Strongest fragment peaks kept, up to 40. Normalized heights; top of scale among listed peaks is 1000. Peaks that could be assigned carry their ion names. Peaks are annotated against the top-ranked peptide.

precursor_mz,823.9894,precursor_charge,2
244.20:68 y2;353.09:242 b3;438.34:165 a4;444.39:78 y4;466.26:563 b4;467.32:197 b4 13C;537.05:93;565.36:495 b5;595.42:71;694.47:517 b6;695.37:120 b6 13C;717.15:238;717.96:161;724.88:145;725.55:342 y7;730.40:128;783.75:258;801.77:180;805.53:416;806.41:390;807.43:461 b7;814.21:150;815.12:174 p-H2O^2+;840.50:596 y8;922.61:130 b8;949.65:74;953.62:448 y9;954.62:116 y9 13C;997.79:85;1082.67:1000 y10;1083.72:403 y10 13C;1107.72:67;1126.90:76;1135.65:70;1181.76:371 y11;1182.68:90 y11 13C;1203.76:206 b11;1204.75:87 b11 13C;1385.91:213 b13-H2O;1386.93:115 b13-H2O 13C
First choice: (+26)-LVNLVEIDPLASIPK (likely, 75%)
Measured neutral mass: 1645.964 Da

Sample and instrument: The origin of the sample is Arabidopsis thaliana. Proteins were cut into peptides with trypsin. Mass spectrometer used: LTQ Orbitrap Velos. Expect fragment mass errors of up to 0.5 m/z.